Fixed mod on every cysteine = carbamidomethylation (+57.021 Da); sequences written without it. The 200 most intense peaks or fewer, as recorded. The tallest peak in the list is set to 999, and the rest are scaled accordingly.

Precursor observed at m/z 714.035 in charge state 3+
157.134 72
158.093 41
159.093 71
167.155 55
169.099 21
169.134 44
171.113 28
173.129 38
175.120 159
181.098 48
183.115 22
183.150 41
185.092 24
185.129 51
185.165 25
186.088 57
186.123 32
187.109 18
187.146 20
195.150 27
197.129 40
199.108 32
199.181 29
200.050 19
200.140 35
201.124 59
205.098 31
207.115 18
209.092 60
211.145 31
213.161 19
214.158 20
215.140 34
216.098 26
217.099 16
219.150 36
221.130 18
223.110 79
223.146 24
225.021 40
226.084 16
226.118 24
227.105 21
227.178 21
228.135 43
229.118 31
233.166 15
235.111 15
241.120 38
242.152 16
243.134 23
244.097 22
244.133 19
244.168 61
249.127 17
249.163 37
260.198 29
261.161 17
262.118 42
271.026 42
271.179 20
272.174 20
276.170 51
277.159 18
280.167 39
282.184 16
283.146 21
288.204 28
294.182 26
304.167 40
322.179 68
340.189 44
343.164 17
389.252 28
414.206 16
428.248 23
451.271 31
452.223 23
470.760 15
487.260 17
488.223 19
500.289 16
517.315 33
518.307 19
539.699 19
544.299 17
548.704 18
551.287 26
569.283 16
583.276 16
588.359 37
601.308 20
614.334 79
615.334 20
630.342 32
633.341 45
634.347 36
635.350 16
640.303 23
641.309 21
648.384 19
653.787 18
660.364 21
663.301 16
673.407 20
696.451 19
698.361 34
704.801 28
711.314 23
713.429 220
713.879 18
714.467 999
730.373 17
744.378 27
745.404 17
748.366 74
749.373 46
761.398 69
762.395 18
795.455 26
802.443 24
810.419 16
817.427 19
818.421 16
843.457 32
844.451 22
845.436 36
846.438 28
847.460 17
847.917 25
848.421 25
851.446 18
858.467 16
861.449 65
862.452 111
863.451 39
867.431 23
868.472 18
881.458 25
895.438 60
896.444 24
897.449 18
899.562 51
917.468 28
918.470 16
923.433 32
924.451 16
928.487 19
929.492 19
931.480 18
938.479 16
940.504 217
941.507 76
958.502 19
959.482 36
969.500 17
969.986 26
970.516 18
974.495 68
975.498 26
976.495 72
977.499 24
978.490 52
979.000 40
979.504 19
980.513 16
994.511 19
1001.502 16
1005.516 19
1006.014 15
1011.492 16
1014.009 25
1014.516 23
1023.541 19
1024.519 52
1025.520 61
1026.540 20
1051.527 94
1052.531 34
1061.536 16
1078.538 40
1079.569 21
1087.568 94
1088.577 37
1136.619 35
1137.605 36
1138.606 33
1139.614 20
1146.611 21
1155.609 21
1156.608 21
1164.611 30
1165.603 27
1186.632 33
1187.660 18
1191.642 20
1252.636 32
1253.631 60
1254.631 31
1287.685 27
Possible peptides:
1. LAYFREDVGLNTFYYLR: almost certain
Molecular formula: C102H146N24O27; Share of listed intensity explained: 20%; Bond coverage: 12 of 16; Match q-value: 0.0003; Observed mass: 2139.083 Da; Stretches of unproven order: Y3-D7
Peak assignments:
y1: 175.12
y2: 288.20
y3: 451.27
y4: 614.33
y5: 761.40
y6: 862.45
y7: 976.50
y9: 1146.61
y15^2: 978.49
y16^2: 1014.01
b2: 185.13
b7: 895.44
b8: 994.51
b9: 1051.53
b10: 1164.61
y1-NH3: 158.09
y2-NH3: 271.18
y5-NH3: 744.38
y6-NH3: 845.44
y15-H2O^2: 969.50
y15-NH3^2: 969.99
b16-H2O^2: 974.50
a2: 157.13
a10: 1136.62
y4 M+1: 615.33
y5 M+1: 762.40
y6-NH3 M+1: 846.44
y6 M+1: 863.45
b7 M+1: 896.44
b7 M+2: 897.45
y7 M+1: 977.50
y15^2 M+1: 979.00
y15^2 M+2: 979.50
y16^2 M+1: 1014.52
b9 M+1: 1052.53

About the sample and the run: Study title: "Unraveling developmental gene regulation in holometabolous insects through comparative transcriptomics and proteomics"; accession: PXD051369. The sample comes from Bombyx mori. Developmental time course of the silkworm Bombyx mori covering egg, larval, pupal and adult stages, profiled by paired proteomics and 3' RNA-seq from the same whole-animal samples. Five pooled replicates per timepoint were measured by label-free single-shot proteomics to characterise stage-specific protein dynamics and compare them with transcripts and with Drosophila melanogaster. The sample: material: whole animal; time: pupa, day 3 post-pupation; stage: pupa. Protein digestion was performed with trypsin. Instrument used: Orbitrap Exploris 480. Fragmentation used: HCD.